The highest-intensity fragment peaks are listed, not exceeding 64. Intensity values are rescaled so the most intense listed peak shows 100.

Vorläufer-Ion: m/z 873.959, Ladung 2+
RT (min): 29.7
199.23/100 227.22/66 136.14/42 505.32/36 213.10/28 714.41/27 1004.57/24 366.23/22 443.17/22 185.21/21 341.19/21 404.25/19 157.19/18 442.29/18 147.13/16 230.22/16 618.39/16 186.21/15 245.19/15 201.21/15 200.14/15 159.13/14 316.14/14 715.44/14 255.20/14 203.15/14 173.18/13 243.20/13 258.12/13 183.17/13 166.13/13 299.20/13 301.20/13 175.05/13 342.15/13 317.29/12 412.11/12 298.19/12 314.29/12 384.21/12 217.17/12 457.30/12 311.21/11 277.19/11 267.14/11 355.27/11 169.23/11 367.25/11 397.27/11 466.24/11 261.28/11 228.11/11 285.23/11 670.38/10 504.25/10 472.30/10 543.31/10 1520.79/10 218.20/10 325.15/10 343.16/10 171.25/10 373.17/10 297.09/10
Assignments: y1 (147.13) | a2 (199.23) | y2-17 (201.21) | y2 (218.20) | b2 (227.22) | b3 (298.19) | y3-18 (299.20) | a4 (384.21) | y4 (404.25) | y5 (505.32) | y6 (618.39) | y10 (1004.57) | y15 (1520.79)
Best match: IIANDESGDLTITSVAK
How sure: 0.99
PTMs: none
Explained intensity: 32%
Bond coverage: 8 of 16
Protein: BUD13 homolog (LOC408712, A0A7M7R4S3)
Precursor neutral mass: 1745.903 Da

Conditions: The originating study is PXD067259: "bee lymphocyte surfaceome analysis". The sample originates from Apis mellifera. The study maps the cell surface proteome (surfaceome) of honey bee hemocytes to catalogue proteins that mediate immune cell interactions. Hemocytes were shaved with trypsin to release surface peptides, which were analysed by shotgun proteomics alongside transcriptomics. Sample details: material: hemocytes; extract: cell-surface tryptic shaving peptides. Digestion: trypsin. Instrument and fragmentation method: Orbitrap Exploris 240, HCD. Fragment tolerance: 0.5 m/z.